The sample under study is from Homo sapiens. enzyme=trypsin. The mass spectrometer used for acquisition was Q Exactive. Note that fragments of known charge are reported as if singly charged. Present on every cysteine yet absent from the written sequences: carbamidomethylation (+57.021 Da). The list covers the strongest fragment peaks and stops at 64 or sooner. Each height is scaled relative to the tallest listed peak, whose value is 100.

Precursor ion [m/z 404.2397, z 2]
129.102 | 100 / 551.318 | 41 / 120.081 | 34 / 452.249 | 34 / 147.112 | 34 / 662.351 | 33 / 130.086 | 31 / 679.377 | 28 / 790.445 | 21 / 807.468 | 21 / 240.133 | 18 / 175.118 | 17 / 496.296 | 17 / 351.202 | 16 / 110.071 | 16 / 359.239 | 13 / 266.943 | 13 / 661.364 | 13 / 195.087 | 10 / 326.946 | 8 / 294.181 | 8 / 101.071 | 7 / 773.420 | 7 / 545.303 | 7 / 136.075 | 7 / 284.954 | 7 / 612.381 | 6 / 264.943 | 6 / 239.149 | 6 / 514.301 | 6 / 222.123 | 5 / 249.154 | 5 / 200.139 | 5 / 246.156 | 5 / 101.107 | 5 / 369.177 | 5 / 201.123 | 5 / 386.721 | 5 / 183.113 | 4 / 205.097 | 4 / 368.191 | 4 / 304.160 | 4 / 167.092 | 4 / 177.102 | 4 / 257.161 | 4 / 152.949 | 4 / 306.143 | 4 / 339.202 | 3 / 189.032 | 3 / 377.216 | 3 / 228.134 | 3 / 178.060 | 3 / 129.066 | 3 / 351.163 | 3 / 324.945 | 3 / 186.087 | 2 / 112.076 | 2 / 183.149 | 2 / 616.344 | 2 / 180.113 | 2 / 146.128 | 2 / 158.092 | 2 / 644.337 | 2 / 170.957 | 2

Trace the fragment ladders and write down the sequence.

At charge 2+, a precursor m/z of 404.2397 gives a neutral mass of 806.465 Da.

y series, C-terminal residue first, counted from water plus a proton (19.018):
y1 147.112: +128.094 = K
y2 294.181: +147.069 = F
y3 351.202: +57.021 = G
y4 452.249: +101.047 = T
y5 551.318: +99.069 = V
y6 679.377: +128.059 = Q
Difference between MH+ and the last y ion: 128.10 = K

The b ladder begins at 1.007 (a proton) and is read from the N-terminus:
b2 257.161: +256.154 = perhaps K + Q (order unknown)
b? 514.301: +257.140 = perhaps E + K, or R + T (order unknown)
b? 661.364: +147.063 = F
From the final b ion to the full peptide (MH+, water subtracted): 128.10 = K

The sequence assigned to this spectrum is KQVTGFK, and its computed mass is 806.465 Da.

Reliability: high
Assignments: y(1)-H2O at 129.102, y(5) at 551.318, Imm-F at 120.081, y(4) at 452.249, y(1) at 147.112, y(6)-NH3 at 662.351, y(1)-NH3 at 130.086, y(6) at 679.377, precursor at 807.468, b(2)-NH3 at 240.133, y(3) at 351.202, b(6) at 661.364, y(2) at 294.181, Imm-Q at 101.071, b(2)-H2O at 239.149, b(5) at 514.301, int QV-CO at 200.139, a(1) at 101.107, int VT at 201.123, int VT-H2O at 183.113, int GF at 205.097, int GF-CO at 177.102, b(2) at 257.161, int TGF at 306.143, b(3)-NH3 at 339.202, int QV at 228.134, b(6)-NH3 at 644.337